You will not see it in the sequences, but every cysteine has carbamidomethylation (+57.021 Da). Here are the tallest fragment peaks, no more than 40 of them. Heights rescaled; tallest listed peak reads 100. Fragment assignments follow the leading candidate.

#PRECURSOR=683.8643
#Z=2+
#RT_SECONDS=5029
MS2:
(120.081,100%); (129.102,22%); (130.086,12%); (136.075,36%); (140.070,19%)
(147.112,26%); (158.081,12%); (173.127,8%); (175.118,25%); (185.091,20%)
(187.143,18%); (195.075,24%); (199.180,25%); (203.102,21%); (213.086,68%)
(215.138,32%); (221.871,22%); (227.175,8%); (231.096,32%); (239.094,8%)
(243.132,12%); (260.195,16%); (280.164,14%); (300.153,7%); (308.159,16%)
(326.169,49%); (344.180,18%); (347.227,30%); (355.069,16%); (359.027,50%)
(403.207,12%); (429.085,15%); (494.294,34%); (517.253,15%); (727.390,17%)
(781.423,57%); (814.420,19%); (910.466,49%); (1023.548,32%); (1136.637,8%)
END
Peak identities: y1 147.112 | y2 260.195 | y3 347.227 | y4 494.294 | y7 781.423 | y8 910.466 | y9 1023.548 | y10 1136.637 | b2 231.096 | b3 344.180 | y1-H2O 129.102 | y1-NH3 130.086 | b2-H2O 213.086 | b3-H2O 326.169 | a2 203.102 | int(TL-CO) 187.143 | int(LL-CO) 199.180 | int(TL) 215.138 | int(LL) 227.175 | int(LE) 243.132 | int(LEG) 300.153 | F immonium 120.081
Interpretation: ETLLEGMVFSLK
ID confidence: high
Monoisotopic mass: 1365.7214 Da | Precursor mass error: -5.4 ppm | Explained intensity: 66% | Cleavages seen: 8 of 11 | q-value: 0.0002 | Protein: Low density lipoprotein receptor adapter protein 1 (Ldlrap1, Q8C142)

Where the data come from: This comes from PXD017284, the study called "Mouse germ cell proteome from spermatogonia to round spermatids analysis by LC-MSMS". Sampled organism(s): Mus musculus. Recorded for this sample: material: male germ cells; fraction: fraction 3. The protease here was trypsin. Setup: Q Exactive HF, HCD.